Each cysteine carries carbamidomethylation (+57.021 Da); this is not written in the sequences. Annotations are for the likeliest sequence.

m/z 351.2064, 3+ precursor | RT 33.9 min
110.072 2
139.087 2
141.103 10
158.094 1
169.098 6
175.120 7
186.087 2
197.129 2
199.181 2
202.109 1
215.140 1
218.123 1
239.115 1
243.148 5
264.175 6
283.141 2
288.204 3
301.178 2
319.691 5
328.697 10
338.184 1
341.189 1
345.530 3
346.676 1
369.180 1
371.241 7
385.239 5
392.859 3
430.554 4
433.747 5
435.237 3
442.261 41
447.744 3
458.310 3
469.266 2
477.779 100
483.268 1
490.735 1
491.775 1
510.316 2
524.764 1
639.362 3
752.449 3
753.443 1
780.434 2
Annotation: 141.103 = a(2), 158.094 = y(1)-NH3, 169.098 = b(2), 175.120 = y(1), 186.087 = int. AN, 197.129 = int. PV, 264.175 = y(4)++, 283.141 = b(3), 319.691 = y(5)-H2O++, 328.697 = y(5)++, 341.189 = b(6)++, 345.530 = p-NH3+++, 371.241 = y(3), 385.239 = y(6)++, 433.747 = y(7)-NH3++, 442.261 = y(7)++, 469.266 = y(8)-NH3++, 477.779 = y(8)++, 510.316 = y(4)-NH3, 639.362 = y(5)-NH3, 752.449 = y(6)-NH3
Peptide: PANLERPVR
ID confidence: confident
Modified residues: none
Chemical formula: C45H78N16O13
Theoretical neutral mass: 1050.5934 Da
Error: +3.7 ppm
Intensity explained: 82%
Bonds covered: 7 of 8
Protein match: Abl interactor 2 (ABI2, Q9NYB9)
Protein positions: 127-135
Neutral mass: 1050.597 Da

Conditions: Sample from Homo sapiens. Peptides were fragmented with HCD.